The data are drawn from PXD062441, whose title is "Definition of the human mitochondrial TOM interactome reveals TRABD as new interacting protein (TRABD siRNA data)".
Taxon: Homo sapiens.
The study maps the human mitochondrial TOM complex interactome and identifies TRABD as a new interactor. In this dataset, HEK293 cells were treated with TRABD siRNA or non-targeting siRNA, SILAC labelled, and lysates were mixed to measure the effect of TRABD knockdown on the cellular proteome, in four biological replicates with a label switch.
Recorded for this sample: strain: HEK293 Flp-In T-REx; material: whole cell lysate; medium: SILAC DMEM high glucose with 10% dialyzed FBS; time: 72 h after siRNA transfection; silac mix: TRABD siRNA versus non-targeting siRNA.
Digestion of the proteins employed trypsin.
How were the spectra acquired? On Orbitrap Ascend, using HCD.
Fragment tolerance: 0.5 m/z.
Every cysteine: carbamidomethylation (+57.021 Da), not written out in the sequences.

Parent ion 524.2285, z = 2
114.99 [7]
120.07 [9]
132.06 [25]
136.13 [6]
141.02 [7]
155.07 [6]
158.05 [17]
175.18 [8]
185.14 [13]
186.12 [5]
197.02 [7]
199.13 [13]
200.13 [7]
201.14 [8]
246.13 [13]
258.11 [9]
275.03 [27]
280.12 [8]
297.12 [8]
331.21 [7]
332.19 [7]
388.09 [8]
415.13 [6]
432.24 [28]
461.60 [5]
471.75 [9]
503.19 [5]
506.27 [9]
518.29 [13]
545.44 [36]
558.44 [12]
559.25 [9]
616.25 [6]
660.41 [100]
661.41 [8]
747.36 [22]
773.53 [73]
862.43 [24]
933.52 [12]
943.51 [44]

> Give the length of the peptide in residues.
8 amino acid residues.

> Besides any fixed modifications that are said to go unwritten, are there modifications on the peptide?
Yes, record a heavy SILAC label on R8.

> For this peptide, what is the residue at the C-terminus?
That is arginine (R).

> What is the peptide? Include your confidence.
{"NADNDWFR(+10.01)": "very high, 99%"}

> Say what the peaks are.
185.14 [y(1) +R(+10.01)] | 332.19 [y(2) +F] | 518.29 [y(3) +W] | 747.36 [y(5) +ND] | 862.43 [y(6) +D] | 933.52 [y(7) +A] | 186.12 [b(2) +NA] | 415.13 [b(4) +DN] | 616.25 [y(4)-NH3] | 158.05 [a(2)] | 120.07 [F immonium]

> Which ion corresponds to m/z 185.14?
The ion y(1) accounts for m/z 185.14: the last residue (R), charge 1+.

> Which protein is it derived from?
Ubiquitin-fold modifier-conjugating enzyme 1 (UFC1, Q9Y3C8), residues 48 to 55.

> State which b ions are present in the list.
b2 and b4.

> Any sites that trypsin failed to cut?
Missed sites: 0.